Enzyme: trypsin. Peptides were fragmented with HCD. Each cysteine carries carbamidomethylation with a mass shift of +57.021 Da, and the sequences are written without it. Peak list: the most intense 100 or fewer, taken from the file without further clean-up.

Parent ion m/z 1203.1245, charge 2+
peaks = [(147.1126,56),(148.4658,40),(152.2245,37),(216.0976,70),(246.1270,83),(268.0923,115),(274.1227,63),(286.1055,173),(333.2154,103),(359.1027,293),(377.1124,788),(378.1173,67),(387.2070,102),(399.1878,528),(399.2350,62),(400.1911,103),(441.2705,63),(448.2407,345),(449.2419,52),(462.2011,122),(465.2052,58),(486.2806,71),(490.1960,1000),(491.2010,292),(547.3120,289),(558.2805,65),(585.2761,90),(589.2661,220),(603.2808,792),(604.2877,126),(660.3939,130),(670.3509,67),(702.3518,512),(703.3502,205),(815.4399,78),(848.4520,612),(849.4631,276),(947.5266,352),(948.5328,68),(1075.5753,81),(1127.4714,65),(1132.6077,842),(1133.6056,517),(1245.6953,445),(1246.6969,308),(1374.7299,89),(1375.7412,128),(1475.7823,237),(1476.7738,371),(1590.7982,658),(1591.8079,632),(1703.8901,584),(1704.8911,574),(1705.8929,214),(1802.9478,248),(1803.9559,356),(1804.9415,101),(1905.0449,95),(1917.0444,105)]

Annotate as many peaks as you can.
147.1126 is y1; 246.1270 is CI-CO internal; 274.1227 is CI internal; 333.2154 is y3; 359.1027 is b3-H2O; 377.1124 is b3; 378.1173 is b3 13C; 387.2070 is CII internal; 441.2705 is IVID internal; 448.2407 is y4; 449.2419 is y4 13C; 462.2011 is a4; 490.1960 is b4; 491.2010 is b4 13C; 547.3120 is y5; 585.2761 is b5-H2O; 603.2808 is b5; 604.2877 is b5 13C; 660.3939 is y6; 702.3518 is b6; 703.3502 is b6 13C; 815.4399 is b7; 848.4520 is y8; 849.4631 is y8 13C; 947.5266 is y9; 948.5328 is y9 13C; 1075.5753 is y10; 1132.6077 is y11; 1133.6056 is y11 13C; 1245.6953 is y12; 1246.6969 is y12 13C; 1374.7299 is y13; 1375.7412 is y13 13C; 1475.7823 is y14; 1476.7738 is y14 13C; 1590.7982 is y15; 1591.8079 is y15 13C; 1703.8901 is y16; 1704.8911 is y16 13C; 1705.8929 is y16 13C2; 1802.9478 is y17; 1803.9559 is y17 13C

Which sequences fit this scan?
{"DTCIIVIDTEIGQVGMIVDSVK": "high"}

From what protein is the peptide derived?
Response regulator (B9G79_02140, A0A1Z3N4Y8, Bdellovibrio bacteriovorus), residues 79 to 100; it is shared, with other genes numbering 3.

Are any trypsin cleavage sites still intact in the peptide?
Missed sites: 0.